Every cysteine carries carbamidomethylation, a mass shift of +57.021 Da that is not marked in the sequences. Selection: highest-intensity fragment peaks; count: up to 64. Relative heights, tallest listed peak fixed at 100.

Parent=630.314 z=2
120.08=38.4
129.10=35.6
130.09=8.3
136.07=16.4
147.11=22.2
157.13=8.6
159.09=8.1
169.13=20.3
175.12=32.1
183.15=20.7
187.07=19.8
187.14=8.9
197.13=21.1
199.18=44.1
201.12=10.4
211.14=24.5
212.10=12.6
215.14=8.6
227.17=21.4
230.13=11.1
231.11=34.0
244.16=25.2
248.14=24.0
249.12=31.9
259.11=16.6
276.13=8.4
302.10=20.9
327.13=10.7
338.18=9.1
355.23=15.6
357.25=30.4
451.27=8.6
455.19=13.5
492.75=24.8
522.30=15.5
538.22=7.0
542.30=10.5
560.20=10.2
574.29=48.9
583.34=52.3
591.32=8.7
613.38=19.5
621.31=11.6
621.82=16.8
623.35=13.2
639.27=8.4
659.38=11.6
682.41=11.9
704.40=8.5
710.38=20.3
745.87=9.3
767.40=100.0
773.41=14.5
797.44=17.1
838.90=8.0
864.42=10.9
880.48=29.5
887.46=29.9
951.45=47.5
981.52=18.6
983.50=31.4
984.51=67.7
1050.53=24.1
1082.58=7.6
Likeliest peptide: EFGEDVPEPLK
Probability correct: 0.99
Close rivals: none
PTMs: none
Calculated monoisotopic mass: 1258.6081 Da
Backbone bonds with an ion: 6 of 10
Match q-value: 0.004
Source protein: ARID domain-containing protein (let-526, J7SA49)
Neutral mass: 1258.613 Da
Fragment matches: [(120.08, "Imm-F"), (129.10, "y1-H2O"), (130.09, "y1-NH3"), (147.11, "y1"), (249.12, "a2"), (259.11, "b2-H2O"), (302.10, "internal-GED"), (357.25, "y3"), (560.20, "b5-H2O"), (583.34, "y5"), (682.41, "y6"), (797.44, "y7"), (983.50, "y9")]

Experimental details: Material from Caenorhabditis elegans was analysed. Sample details: material: embryos; treatment: heat stress (26 °C); extract: GFP-Trap immunoprecipitation. Protein digestion was performed with trypsin. Instrument and fragmentation method: Orbitrap Exploris 480, HCD.